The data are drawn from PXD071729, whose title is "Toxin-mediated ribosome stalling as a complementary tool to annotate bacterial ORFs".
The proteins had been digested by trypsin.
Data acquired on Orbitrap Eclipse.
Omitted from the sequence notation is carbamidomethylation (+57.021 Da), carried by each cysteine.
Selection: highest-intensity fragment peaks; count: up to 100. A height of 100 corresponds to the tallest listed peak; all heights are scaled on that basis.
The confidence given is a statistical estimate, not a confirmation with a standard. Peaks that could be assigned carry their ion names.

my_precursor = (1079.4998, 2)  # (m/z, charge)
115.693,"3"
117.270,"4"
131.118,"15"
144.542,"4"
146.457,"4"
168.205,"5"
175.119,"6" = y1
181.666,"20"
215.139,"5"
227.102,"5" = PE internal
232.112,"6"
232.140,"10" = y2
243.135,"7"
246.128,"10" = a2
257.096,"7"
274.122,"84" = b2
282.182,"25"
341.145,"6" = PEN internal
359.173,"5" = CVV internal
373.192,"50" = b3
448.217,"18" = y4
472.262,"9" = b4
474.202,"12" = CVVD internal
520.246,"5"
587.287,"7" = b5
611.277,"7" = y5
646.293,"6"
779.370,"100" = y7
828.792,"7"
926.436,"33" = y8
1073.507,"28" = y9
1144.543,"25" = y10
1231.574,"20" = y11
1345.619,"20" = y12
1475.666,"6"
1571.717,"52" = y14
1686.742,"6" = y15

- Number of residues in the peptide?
  Its length is 19 residues.

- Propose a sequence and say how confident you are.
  {"LCVVDPENSAFFPAYSEGR": "secure"}

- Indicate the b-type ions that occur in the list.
  b2, b3, b4 and b5.

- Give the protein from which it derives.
  L-cysteine desulfhydrase Cds1 (cds1, O69652), residues 224 to 242.

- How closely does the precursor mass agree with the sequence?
  Referenced to the computed m/z of 1079.4991, the error is +0.6 ppm.